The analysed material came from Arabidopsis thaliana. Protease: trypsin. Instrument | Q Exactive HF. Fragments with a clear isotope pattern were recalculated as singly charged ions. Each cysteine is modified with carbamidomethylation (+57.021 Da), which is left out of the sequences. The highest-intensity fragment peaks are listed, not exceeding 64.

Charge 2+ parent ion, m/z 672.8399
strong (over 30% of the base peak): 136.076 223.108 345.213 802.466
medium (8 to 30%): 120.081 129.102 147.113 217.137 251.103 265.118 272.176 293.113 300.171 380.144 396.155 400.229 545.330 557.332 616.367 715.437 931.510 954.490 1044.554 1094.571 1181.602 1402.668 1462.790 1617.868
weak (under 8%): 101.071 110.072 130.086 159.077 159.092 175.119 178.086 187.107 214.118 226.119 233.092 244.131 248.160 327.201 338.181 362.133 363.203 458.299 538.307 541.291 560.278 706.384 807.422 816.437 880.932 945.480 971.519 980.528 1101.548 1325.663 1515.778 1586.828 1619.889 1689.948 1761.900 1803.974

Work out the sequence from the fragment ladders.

For the precursor at m/z 672.8399 in charge state 2+, the neutral mass is 1343.665 Da.

Take water plus a proton (19.018) as the start and read the y series from the C-terminus:
y1 147.113: +128.095 = K
y2 248.160: +101.047 = T
y3 345.213: +97.053 = P
y4 458.299: +113.086 = L/I
y5 545.330: +87.031 = S
y6 616.367: +71.037 = A
y7 715.437: +99.070 = V
y8 802.466: +87.029 = S
y9 931.510: +129.044 = E
y10 1094.571: +163.061 = Y
y11 1181.602: +87.031 = S
Last y ion to whole peptide (MH+): 163.07 = Y

The assignment is YSYESVASIPTK, and calculation gives its mass as 1343.661 Da. The masses do not tell L from I, so that choice is not read from the ladders.

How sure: very high, 99%
Ion assignments:
129.102 y1-H2O
130.086 y1-NH3
136.076 imm(Y)
147.113 y1
159.077 int(AS)
187.107 int(SV)
223.108 a2
233.092 b2-H2O
248.160 y2
251.103 b2
265.118 int(YE-CO)
293.113 int(YE)
300.171 y6-NH3^2
327.201 y3-H2O
345.213 y3
362.133 int(SYE-H2O)
380.144 int(SYE)
396.155 b3-H2O
458.299 y4
545.330 y5
616.367 y6
715.437 y7
802.466 y8
931.510 y9
1094.571 y10
1181.602 y11